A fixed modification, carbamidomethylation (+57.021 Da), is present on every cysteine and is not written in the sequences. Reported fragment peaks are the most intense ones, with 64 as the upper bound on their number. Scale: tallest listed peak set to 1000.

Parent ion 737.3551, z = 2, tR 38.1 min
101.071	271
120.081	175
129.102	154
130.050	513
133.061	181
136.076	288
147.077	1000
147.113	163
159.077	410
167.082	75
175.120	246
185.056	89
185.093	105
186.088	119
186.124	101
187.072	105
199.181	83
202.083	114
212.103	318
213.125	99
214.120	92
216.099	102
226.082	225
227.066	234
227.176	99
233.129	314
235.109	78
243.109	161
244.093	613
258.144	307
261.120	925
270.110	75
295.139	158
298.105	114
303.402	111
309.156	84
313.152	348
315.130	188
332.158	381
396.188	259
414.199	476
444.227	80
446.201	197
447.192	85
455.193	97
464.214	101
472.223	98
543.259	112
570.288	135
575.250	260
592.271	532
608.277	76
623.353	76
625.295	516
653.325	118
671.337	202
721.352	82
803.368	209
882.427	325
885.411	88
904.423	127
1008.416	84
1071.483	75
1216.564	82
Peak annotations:
101.071: imm Q
130.050: y1-NH3
136.076: imm Y
147.077: y1
159.077: b2
167.082: int. PS-H2O
185.093: int. PS
186.088: int. AN
212.103: int. PN
216.099: int. SQ
235.109: int. YA
243.109: y2-H2O
244.093: y2-NH3
258.144: b3
261.120: y2
295.139: int. PSQ-H2O
309.156: int. PNP
313.152: int. PSQ
315.130: y3-NH3
332.158: y3
414.199: int. PSQT
446.201: int. NPYA
472.223: int. PNPY
543.259: int. PNPYA
570.288: b6
575.250: y5-NH3
592.271: y5
625.295: int. PSQTPN
653.325: b7-H2O
671.337: b7
803.368: y7
882.427: b9
904.423: y8
1216.564: y11
Candidate peptides:
- TGVPSQTPNPYANQ - high
Chemical formula: C63H96N18O23 | Calculated monoisotopic mass: 1472.6896 Da | Explained intensity: 72% | Cleavages seen: 8 of 13 | Observed mass: 1472.696 Da

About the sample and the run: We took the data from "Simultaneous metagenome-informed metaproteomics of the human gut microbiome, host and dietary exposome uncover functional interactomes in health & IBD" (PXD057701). The study's record names Homo sapiens and Mus musculus. The proteins were cleaved with trypsin. Fragmentation = HCD.